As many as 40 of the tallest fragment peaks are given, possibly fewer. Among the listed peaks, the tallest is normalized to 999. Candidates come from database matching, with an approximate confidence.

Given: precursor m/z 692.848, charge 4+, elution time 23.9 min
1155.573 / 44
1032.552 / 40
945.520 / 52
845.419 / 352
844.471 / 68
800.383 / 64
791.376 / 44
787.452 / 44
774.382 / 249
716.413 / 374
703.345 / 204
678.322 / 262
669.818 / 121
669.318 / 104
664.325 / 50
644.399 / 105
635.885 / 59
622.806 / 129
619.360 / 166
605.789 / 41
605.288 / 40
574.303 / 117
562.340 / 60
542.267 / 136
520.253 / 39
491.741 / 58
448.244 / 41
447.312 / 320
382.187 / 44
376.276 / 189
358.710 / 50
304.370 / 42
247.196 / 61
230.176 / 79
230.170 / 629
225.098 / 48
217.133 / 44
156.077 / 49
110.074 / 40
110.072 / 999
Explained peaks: 110.072 -> H immonium, 225.098 -> int. HS, 230.170 -> whole tag, 358.710 -> y5++, 376.276 -> y1+, 382.187 -> int. PFH, 447.312 -> y2+, 491.741 -> b7++, 542.267 -> b8++, 562.340 -> y3+, 574.303 -> b3+, 605.288 -> b10-H2O++, 605.789 -> b10-H2O++ isotope, 619.360 -> y4+, 669.318 -> b11-H2O++, 669.818 -> b11-H2O++ isotope, 678.322 -> b11++, 703.345 -> b4+, 716.413 -> y5+, 774.382 -> b5+, 787.452 -> y6+, 791.376 -> b13-H2O++, 800.383 -> b13++, 844.471 -> y7+, 845.419 -> b6+, 945.520 -> y8+, 1032.552 -> y9+
Top hit: (tmt)-SQEEAAHTSGQPFHSTGAPGDAK(tmt), 99%
Molecular formula: C112[13C]8H184N32[15N]2O41 | Bonds covered: 17 of 22 | Protein: Sickle tail protein homolog (KIAA1217, Q5T5P2) | Position in protein: 851-873 | Order taken from the database: S1-E3, S9-Q11, P12-F13

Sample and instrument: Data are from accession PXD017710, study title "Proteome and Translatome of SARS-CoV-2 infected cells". Sample origin: Homo sapiens. Sample details: run type: fraction series; material: cells; fraction: 7. The sample was digested using trypsin. Instrument and fragmentation method: Q Exactive HF, HCD.